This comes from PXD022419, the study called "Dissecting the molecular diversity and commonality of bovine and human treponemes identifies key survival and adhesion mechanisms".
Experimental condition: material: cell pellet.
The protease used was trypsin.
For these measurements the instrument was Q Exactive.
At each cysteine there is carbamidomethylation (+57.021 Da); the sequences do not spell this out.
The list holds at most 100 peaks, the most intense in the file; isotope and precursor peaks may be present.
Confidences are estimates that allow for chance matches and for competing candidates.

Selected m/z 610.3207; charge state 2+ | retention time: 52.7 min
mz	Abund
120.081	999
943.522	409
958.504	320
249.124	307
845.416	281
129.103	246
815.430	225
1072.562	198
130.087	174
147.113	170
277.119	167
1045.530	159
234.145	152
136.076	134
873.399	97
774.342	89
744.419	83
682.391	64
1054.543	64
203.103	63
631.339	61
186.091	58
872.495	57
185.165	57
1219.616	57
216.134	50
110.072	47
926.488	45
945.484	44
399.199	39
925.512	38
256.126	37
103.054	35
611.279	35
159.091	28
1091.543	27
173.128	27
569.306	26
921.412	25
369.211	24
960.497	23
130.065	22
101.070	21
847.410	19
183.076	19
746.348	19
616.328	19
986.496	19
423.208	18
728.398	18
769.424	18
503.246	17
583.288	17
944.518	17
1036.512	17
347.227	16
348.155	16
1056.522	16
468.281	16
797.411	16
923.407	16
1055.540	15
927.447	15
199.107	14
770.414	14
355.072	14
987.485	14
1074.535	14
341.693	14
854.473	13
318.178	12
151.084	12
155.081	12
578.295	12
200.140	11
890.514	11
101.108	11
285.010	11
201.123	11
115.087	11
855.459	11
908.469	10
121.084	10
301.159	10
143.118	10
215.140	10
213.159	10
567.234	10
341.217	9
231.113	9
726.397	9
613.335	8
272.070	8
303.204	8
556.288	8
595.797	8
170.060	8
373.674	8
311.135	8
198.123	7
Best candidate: unknown
Precursor neutral mass: 1218.627 Da